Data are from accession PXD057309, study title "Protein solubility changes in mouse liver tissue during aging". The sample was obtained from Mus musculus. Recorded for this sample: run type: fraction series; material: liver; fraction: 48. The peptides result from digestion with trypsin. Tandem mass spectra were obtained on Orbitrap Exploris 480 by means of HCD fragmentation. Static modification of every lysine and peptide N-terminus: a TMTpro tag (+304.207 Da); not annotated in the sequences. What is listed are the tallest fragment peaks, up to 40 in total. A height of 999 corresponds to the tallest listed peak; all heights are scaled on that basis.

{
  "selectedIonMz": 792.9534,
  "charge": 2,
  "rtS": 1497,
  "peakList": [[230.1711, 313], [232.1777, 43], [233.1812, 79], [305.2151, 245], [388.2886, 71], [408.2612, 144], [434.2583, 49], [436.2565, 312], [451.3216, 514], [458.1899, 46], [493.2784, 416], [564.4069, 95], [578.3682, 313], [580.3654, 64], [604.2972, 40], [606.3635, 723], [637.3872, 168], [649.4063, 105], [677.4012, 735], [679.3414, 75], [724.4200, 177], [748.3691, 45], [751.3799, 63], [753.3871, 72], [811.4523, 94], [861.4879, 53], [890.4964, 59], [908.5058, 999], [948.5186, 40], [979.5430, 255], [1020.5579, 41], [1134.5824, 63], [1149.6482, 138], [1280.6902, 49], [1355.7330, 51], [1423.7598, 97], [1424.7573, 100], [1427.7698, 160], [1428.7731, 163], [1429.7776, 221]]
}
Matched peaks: y_1 (451.32) | y_2 (580.37) | y_3 (637.39) | y_4 (724.42) | y_5 (811.45) | y_6 (908.51) | y_7 (979.54) | y_9 (1149.65) | b_1 (436.26) | b_2 (493.28) | b_3 (606.36) | b_4 (677.40) | b_6 (861.49) | b_7 (948.52) | b_9 (1134.58) | y_6-H2O (890.50) | a_1 (408.26) | a_3 (578.37) | a_4 (649.41) | int PSSGE (458.19) | intact tag (305.22)
Peptide matches:
- MGLAPSSGEK | 99%
Modifications: only the fixed ones
Mass error: +5.3 ppm
Backbone bonds with an ion: 9 of 9
Protein's organism: Mus musculus
Neutral mass: 1583.892 Da
Residues whose order the peaks leave open: none